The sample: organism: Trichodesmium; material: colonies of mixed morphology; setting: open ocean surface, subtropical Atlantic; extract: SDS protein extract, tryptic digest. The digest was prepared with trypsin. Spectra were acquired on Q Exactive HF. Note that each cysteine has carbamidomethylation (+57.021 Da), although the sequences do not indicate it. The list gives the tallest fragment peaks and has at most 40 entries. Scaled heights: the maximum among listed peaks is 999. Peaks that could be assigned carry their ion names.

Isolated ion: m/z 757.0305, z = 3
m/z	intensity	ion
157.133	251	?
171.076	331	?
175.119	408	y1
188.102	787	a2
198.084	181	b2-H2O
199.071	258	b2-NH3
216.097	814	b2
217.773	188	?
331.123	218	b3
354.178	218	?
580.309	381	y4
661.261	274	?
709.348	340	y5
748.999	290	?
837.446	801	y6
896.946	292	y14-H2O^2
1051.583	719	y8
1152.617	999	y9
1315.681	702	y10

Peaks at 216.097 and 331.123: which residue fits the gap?
Observed difference: 115.026. Matching residue: aspartate (D). Residue mass: 115.027.

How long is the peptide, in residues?
It has 18 residues.

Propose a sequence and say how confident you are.
NTDQQGFYYTTLKEYLER
Conf.: confident, 99%

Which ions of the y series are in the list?
y1, y4, y5, y6, y8, y9 and y10.

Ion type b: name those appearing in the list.
b2 and b3.

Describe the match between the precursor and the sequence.
The theoretical value, m/z 757.0306, yields a relative error of -0.1 ppm.

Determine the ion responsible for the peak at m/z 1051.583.
The identity of the m/z 1051.583 peak is y8: the last 8 residues (TLKEYLER), charge 1+.